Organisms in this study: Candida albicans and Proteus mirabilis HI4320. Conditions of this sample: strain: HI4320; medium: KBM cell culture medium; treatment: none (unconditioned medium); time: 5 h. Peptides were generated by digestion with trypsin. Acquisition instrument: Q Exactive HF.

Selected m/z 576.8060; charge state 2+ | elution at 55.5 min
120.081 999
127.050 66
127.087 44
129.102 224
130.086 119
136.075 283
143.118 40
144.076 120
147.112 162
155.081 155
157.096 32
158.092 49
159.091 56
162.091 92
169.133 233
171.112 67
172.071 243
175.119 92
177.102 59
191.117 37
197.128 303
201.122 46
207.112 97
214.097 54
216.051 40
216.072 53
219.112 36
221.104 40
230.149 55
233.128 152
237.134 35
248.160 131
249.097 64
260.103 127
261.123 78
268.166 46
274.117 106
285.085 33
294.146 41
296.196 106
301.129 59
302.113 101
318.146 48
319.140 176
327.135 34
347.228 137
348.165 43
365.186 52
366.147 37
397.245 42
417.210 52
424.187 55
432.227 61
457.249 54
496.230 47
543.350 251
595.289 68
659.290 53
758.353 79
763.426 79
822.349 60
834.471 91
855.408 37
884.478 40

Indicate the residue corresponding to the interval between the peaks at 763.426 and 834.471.
Observed 71.045, residue mass 71.037, matched to alanine (A).

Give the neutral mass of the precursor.
A neutral mass of 1151.597 Da follows from (m/z − 1.00728) × 2.

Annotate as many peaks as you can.
y1 = 147.11; y2 = 248.16; y3 = 347.23; y5 = 543.35; y7 = 763.43; y8 = 834.47; b2 = 172.07; b3 = 319.14; y1-H2O = 129.10; y1-NH3 = 130.09; y2-H2O = 230.15; b3-H2O = 301.13; b3-NH3 = 302.11; a2 = 144.08; internal PV-CO = 169.13; internal FA-CO = 191.12; internal PV = 197.13; internal VT = 201.12; internal FA = 219.11; internal YP-CO = 233.13; internal YP = 261.12; internal PVV = 296.20; internal GYP = 318.15; internal PVVT = 397.25; internal GYPV = 417.21; Imm-F = 120.08; Imm-Y = 136.08

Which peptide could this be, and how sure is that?
NGFAGYPVVTK, probability 99%

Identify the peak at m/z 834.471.
You are looking at y8 at m/z 834.471, which corresponds to the last 8 residues (AGYPVVTK), charge 1+.

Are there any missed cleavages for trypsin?
None.

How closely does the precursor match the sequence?
Taking 576.8060 as the calculated m/z, the error equals -0.1 ppm.

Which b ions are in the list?
b2 and b3.